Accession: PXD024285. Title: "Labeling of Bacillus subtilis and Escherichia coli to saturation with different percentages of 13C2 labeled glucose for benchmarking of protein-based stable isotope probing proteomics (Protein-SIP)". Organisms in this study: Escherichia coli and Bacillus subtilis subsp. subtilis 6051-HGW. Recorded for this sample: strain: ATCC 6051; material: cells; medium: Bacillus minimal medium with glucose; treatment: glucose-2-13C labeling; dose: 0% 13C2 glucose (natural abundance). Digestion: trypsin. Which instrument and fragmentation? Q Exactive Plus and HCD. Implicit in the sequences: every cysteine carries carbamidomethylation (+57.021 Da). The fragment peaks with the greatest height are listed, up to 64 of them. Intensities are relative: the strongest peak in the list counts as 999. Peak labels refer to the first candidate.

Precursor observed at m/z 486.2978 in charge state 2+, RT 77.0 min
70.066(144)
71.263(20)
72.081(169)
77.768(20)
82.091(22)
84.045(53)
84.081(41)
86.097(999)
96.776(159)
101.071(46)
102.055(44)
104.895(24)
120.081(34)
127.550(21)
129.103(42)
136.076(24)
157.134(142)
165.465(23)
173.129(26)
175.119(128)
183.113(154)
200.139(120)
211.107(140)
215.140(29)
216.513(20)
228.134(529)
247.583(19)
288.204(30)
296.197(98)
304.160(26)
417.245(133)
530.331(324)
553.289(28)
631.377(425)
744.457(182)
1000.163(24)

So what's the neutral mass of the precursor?
The calculation (m/z − 1.00728) × 2 returns 970.581 Da.

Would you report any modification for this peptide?
No.

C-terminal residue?
R = arginine.

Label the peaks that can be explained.
- y1 +R, 175.119
- y2 +E, 304.160
- y3 +L, 417.245
- y4 +I, 530.331
- y5 +T, 631.377
- y6 +I, 744.457
- b2 +LN, 228.134
- b2-NH3, 211.107
- a2, 200.139
- internal IT, 215.140
- immonium E-H2O, 84.045
- immonium L/I, 86.097
- immonium E, 102.055

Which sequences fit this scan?
LNITILER, probability 0.99